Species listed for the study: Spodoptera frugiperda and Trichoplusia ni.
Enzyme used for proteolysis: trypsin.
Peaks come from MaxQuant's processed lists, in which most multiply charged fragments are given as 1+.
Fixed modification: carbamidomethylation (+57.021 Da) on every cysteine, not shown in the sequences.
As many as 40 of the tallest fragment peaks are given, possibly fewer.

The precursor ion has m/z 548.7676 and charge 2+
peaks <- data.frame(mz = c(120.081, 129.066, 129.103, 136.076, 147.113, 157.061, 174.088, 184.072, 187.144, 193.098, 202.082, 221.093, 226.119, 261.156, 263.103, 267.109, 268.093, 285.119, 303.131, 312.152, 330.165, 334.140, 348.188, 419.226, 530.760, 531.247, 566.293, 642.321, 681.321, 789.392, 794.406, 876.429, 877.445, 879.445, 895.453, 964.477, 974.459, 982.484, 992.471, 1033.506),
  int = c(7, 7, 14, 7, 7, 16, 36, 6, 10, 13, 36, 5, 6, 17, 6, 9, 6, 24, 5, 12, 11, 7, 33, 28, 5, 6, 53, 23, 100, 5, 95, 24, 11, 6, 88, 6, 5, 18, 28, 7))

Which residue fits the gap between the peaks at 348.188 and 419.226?
The gap amounts to 71.038; the matching residue is alanine (A) at residue mass 71.037.

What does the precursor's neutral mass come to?
(m/z − 1.00728) × 2 = 1095.521 Da.

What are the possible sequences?
  NSTLDFASNK, 99%

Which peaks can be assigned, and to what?
- y6, 681.321
- y7, 794.406
- y8, 895.453
- y5, 566.293
- b2, 202.082
- a2, 174.088
- y3, 348.188
- y4, 419.226
- b3-18, 285.119
- y9, 982.484
- y2, 261.156
- y1-18, 129.103
- internal TLD, 330.165
- y8-18, 877.445
- y1, 147.113
- internal DFA, 334.140
- Imm-F, 120.081
- internal DF, 263.103
- b5, 531.247
- y9-18, 964.477
- b2-18, 184.072
- b3, 303.131

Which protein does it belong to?
non-specific serine/threonine protein kinase (LOC113497658, A0A7E5VXX4, Trichoplusia ni), residues 333 to 342.